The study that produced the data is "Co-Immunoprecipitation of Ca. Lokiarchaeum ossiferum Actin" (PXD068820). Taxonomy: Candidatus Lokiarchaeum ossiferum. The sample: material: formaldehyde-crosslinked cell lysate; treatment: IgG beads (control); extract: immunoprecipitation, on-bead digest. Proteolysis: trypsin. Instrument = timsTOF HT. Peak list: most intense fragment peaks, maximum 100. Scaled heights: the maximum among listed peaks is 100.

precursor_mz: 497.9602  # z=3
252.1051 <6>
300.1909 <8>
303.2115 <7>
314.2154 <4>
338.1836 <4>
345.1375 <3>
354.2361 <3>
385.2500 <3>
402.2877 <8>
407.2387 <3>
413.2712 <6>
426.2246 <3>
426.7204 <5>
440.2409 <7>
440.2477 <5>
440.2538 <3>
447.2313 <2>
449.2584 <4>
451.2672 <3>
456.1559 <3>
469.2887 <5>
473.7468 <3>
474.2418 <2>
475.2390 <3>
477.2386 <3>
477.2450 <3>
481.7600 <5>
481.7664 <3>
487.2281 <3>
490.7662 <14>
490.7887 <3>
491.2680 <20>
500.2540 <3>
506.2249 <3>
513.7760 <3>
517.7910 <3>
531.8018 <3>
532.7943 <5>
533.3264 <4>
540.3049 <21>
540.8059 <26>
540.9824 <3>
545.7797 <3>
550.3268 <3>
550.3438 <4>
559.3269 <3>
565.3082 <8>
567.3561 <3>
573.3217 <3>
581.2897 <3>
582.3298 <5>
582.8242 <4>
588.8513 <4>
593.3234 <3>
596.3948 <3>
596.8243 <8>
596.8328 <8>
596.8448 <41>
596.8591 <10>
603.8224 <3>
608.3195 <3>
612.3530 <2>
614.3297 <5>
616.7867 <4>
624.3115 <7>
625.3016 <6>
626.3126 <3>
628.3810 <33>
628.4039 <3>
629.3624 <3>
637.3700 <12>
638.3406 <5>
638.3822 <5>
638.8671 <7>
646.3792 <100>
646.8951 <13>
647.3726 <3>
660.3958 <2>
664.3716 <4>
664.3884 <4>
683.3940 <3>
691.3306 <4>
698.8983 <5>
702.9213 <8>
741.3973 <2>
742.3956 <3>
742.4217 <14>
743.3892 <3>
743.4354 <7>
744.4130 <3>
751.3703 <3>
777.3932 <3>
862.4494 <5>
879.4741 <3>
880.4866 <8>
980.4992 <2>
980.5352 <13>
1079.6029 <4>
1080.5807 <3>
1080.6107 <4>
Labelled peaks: y(2) 303.21 | y(3) 402.29 | y(5) 628.38 | y(6) 742.42 | y(7) 879.47 | y(7)^2 440.24 | y(8) 980.54 | y(8)^2 490.77 | y(9) 1079.60 | y(9)^2 540.30 | y(10)^2 596.84 | y(11)^2 646.38 | y(12)^2 702.92 | b(3) 300.19 | b(4) 413.27 | y(3)-NH3 385.25 | y(7)-NH3 862.45 | y(8)-H2O^2 481.76 | y(11)-H2O^2 637.37 | b(12)-H2O^2 664.37 | int. VTH 338.18 | int. IVTH 451.27 | y(9)^2 iso1 540.81 | y(9) iso1 1080.61
Likeliest peptide: SIVIVTHNPEVRK
Certainty: confident, 99%
Calculated monoisotopic mass: 1490.8569 Da
Precursor error: +1.2 ppm
Cleavages seen: 10 of 12
Measured neutral mass: 1490.859 Da
Residues the ladder does not order: P9-E10, R12-K13